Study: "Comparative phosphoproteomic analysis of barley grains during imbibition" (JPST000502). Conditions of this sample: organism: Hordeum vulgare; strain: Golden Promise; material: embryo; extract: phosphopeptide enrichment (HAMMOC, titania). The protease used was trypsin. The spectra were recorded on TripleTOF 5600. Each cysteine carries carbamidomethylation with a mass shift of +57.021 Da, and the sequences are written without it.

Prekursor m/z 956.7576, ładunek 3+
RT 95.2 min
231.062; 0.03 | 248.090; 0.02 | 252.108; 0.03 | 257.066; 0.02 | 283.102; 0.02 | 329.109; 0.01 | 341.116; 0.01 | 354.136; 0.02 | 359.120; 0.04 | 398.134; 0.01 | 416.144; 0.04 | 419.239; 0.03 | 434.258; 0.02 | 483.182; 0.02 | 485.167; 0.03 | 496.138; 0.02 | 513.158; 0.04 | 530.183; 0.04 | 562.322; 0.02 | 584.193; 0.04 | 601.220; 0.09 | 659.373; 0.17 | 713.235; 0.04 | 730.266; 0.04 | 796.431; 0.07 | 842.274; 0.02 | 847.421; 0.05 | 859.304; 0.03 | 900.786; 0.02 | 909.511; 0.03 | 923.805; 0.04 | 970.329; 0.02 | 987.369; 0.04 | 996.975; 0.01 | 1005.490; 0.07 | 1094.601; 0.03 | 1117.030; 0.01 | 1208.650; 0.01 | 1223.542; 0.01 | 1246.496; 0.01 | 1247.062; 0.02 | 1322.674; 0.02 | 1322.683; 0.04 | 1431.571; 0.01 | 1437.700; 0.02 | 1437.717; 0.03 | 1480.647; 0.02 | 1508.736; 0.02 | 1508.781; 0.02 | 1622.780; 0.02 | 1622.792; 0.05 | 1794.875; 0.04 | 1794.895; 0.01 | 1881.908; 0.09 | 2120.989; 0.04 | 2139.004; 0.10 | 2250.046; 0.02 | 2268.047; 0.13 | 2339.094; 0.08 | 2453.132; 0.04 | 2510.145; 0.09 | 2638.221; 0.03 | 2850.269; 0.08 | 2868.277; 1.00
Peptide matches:
#1 DDQGNAEEQSTANADNNGQIHPGASTVK, 0.99
Elemental formula: C113H178N38O50; Calculated mass: 2867.2554 Da; Error: -1.5 ppm; Bond coverage: 21 of 27; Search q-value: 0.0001
Peaks accounted for: 434.258 = y4; 562.322 = y6; 659.373 = y7; 796.431 = y8; 909.511 = y9; 1094.601 = y11; 1208.650 = y12; 1322.683 = y13; 1437.700 = y14; 1508.736 = y15; 1622.792 = y16; 847.421 = y17++; 1794.875 = y18; 1881.908 = y19; 1005.490 = y20++; 2139.004 = y21; 2268.047 = y22; 2339.094 = y23; 2453.132 = y24; 2510.145 = y25; 2638.221 = y26; 231.062 = b2; 359.120 = b3; 416.144 = b4; 530.183 = b5; 601.220 = b6; 730.266 = b7; 859.304 = b8; 987.369 = b9; 1246.496 = b12; 1431.571 = b14; 996.975 = y20-NH3++; 2120.989 = y21-H2O; 2250.046 = y22-H2O; 1247.062 = y25-NH3++; 398.134 = b4-H2O; 513.158 = b5-NH3; 584.193 = b6-NH3; 713.235 = b7-NH3; 842.274 = b8-NH3; 970.329 = b9-NH3; 2868.277 = precursor